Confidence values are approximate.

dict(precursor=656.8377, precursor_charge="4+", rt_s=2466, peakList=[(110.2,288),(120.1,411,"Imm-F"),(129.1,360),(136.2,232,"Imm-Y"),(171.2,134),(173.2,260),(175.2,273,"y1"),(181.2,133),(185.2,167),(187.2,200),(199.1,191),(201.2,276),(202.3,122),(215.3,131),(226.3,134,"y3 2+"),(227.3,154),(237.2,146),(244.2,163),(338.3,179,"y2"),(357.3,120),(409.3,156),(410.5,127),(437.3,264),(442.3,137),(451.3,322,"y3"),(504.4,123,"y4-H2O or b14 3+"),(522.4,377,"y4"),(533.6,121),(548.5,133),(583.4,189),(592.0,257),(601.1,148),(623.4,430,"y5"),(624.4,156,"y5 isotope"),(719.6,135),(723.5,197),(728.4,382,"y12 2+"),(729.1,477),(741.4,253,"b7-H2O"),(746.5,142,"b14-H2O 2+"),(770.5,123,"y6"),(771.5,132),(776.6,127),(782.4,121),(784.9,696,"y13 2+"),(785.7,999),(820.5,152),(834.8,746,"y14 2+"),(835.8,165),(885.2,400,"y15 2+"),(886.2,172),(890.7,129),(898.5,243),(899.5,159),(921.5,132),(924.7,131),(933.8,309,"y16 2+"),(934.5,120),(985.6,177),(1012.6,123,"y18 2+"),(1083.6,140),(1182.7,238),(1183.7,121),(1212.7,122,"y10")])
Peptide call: EDLDKGTPTVISRPESEFTAIYR
How sure: confident
Alternative assignments: none close
Mods: none | Molecular formula: C115H182N30O40 | Monoisotopic mass: 2623.3130 Da | Mass error: +3.3 ppm | Explained intensity: 41% | Precursor neutral mass: 2623.322 Da

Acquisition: This sample is of Escherichia coli origin. The sample: material: cell pellet; medium: Mueller-Hinton II broth; time: overnight culture. The protein sample was treated with trypsin for digestion. The mass spectrometer used was Orbitrap Fusion Lumos, with HCD as the fragmentation method. Fragment m/z values are accurate only to about 0.5.